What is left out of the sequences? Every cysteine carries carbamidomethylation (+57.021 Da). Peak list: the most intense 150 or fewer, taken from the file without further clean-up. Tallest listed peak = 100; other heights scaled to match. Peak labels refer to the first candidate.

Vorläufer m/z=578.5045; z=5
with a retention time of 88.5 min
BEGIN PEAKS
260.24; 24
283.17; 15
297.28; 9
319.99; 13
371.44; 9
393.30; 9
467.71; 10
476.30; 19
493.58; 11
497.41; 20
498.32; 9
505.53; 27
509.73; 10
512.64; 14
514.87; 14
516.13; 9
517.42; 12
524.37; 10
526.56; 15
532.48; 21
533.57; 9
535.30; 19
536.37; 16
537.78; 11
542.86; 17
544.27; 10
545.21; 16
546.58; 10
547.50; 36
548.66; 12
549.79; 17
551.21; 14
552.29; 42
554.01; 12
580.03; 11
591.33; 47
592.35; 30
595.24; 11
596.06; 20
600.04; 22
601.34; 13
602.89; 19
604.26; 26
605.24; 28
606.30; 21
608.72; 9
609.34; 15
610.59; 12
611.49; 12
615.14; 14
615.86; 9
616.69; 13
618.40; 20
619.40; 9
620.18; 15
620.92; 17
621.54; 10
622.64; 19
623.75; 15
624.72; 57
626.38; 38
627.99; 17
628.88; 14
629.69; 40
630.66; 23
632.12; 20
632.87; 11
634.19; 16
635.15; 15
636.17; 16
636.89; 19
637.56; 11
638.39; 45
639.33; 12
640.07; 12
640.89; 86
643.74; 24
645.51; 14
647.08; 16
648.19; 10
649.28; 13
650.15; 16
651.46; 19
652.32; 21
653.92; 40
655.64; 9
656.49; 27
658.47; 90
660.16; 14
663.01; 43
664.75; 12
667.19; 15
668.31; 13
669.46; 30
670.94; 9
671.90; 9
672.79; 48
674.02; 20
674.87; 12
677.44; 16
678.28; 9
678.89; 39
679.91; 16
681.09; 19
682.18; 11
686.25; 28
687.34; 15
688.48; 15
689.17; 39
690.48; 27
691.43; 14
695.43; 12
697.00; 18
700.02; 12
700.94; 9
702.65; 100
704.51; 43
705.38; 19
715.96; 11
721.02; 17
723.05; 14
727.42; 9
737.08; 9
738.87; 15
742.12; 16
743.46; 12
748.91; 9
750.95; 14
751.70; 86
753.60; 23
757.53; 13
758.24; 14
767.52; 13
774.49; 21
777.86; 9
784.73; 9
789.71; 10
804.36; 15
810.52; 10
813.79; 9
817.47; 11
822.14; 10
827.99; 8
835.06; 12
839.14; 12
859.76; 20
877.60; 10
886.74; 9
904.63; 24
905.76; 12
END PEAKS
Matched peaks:
260.24: y2 +LK
476.30: y4 +SE
591.33: y5 +D
704.51: y6 +L
817.47: y7 +L
904.63: y8 +S
638.39: b6
689.17: b12++
639.33: b6 isotope
705.38: y6 isotope
905.76: y8 isotope
Rank 1: DSKGIHFAMEFLHKNTKSLLDSELK (confidence 99%)
PTMs: none
Chemical formula: C129H206N34O39S
Explained intensity: 10%
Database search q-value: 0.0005
Species: Schizosaccharomyces pombe
Measured neutral mass: 2887.486 Da
Stretches of unproven order: D1-H6, F7-L12, H13-K17, S22-E23, L24-K25

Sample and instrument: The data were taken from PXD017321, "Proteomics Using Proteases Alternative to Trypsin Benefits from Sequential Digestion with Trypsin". The sample analysed here came from Schizosaccharomyces pombe OY26. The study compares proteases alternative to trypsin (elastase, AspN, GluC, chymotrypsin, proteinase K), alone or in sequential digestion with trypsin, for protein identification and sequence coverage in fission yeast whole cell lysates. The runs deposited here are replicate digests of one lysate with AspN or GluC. Sample details: strain: oy26; material: whole cell lysate; extract: in-gel digest with AspN. Digestion was done with Asp-N. Data were collected with CID fragmentation on LTQ Orbitrap Elite. Fragments were measured at unit resolution, so match them within 0.5 m/z.